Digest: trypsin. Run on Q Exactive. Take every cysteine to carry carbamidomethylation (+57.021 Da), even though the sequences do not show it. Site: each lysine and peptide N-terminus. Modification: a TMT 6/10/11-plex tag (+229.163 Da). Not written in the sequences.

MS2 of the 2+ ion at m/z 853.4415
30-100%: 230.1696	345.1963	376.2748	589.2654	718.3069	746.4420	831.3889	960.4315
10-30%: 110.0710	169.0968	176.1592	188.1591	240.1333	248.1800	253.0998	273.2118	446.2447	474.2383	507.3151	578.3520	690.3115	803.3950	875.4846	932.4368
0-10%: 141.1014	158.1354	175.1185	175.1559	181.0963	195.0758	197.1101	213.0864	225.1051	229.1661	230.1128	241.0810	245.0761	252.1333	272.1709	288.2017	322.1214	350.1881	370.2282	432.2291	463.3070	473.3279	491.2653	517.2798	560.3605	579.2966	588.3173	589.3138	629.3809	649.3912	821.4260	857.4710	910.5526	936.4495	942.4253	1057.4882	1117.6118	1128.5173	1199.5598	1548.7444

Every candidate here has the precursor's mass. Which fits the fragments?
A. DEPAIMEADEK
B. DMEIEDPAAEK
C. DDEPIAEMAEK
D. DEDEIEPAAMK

Result: D, DEDEIEPAAMK.

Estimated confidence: 0.99
Explained peaks: 230.1696 (cleaved tag); 718.3069 (b4); 589.2654 (b3); 746.4420 (y5); 376.2748 (y1); 960.4315 (b6); 345.1963 (b1); 831.3889 (b5); 690.3115 (a4); 507.3151 (y2); 803.3950 (a5); 578.3520 (y3); 474.2383 (b2); 875.4846 (y6); 446.2447 (a2); 240.1333 (PAA internal); 169.0968 (PA internal); 932.4368 (a6); 1128.5173 (b8); 857.4710 (y6-H2O); 1199.5598 (b9); 1117.6118 (y8); 649.3912 (y4); 1057.4882 (b7); 141.1014 (PA-CO internal); 942.4253 (b6-H2O); 245.0761 (ED internal)